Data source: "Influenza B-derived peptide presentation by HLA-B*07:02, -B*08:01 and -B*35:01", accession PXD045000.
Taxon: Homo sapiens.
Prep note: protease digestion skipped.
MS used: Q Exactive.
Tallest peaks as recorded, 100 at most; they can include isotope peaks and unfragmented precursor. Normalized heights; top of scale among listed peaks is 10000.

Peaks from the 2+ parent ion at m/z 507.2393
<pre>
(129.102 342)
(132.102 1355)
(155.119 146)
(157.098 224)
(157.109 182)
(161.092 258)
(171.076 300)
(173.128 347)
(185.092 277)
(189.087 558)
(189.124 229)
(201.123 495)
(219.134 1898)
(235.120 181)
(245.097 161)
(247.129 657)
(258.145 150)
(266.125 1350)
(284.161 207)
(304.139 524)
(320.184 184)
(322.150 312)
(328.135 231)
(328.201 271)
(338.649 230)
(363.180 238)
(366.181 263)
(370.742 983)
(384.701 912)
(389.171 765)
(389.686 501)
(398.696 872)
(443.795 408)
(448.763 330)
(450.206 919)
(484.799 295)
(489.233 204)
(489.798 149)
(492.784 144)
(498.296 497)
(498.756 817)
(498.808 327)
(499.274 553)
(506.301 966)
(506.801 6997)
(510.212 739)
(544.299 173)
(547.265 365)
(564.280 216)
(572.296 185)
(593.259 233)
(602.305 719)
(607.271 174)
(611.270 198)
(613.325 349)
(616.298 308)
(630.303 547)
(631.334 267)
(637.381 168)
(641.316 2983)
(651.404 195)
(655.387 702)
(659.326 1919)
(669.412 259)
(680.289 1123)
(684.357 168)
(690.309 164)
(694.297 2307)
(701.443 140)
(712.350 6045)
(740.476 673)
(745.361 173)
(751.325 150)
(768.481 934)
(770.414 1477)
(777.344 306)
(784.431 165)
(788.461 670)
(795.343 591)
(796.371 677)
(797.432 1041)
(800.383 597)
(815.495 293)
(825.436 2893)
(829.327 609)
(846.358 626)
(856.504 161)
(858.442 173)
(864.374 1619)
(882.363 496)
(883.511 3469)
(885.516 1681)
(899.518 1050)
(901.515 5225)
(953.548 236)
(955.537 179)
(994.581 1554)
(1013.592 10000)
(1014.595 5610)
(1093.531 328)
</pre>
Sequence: SPHQPM(ox)TSL (99%)
Share of listed intensity explained: 14% | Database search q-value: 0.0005 | Protein: Protein DOP1A (DOP1A, Q5JWR5) | Position in protein: 1618-1626 | Taxon: Homo sapiens | Residues whose order the peaks leave open: S1-P2
Fragment ions: 132.10 y1, 219.13 y2, 320.18 y3, 185.09 b2, 322.15 b3, 450.21 b4, 547.27 b5, 694.30 b6, 795.34 b7, 882.36 b8, 201.12 y2-18, 304.14 b3-18, 630.30 b6-64, 338.65 b6-18^2, 777.34 b7-18, 389.17 b7-18^2, 864.37 b8-18, 157.10 a2